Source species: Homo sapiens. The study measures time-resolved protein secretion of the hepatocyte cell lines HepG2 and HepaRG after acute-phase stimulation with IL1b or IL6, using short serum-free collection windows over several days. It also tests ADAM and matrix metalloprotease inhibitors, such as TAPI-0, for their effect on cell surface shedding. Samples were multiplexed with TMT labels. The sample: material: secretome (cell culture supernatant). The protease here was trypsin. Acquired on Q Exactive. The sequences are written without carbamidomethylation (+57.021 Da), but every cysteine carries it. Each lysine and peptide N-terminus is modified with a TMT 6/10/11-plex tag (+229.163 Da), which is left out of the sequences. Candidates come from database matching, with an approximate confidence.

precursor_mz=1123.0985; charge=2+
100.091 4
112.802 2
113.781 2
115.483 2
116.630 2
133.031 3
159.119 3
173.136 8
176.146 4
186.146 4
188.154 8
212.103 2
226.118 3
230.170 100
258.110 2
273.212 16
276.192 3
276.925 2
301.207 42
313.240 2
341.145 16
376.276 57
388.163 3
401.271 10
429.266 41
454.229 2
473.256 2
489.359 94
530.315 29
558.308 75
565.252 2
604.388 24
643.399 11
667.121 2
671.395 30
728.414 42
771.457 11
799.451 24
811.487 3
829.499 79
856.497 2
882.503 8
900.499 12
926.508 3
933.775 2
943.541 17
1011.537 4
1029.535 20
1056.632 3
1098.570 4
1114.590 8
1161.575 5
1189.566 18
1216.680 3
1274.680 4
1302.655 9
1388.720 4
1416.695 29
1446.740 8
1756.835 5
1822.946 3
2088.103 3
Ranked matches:
1. AQELGATECLNPQDLK - 0.99
PTMs: only the fixed ones
Molecular formula: C90[13C]8H163N23[15N]2O32S
Monoisotopic mass: 2244.1826 Da
Error: -0.1 ppm
Matched intensity: 90%
Cleavages seen: 14 of 15
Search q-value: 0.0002
Protein: Alcohol dehydrogenase 6 (ADH6, P28332)
Organism: Homo sapiens
Measured neutral mass: 2244.182 Da
Annotation:
  212.103 NP internal
  226.118 PQ internal
  230.170 tag ion
  258.110 QE internal
  273.212 a1
  301.207 b1
  341.145 PQD internal
  376.276 y1
  388.163 CLN internal
  401.271 a2
  429.266 b2
  454.229 PQDL internal
  489.359 y2
  530.315 a3
  558.308 b3
  604.388 y3
  643.399 a4
  671.395 b4
  728.414 b5
  771.457 a6
  799.451 b6
  811.487 y5-H2O
  829.499 y5
  900.499 b7
  926.508 y6-NH3
  943.541 y6
  1011.537 b8-H2O
  1029.535 b8
  1056.632 y7
  1114.590 parent-NH3++
  1161.575 a9
  1189.566 b9
  1302.655 b10
  1416.695 b11
  1446.740 y10
  1756.835 b14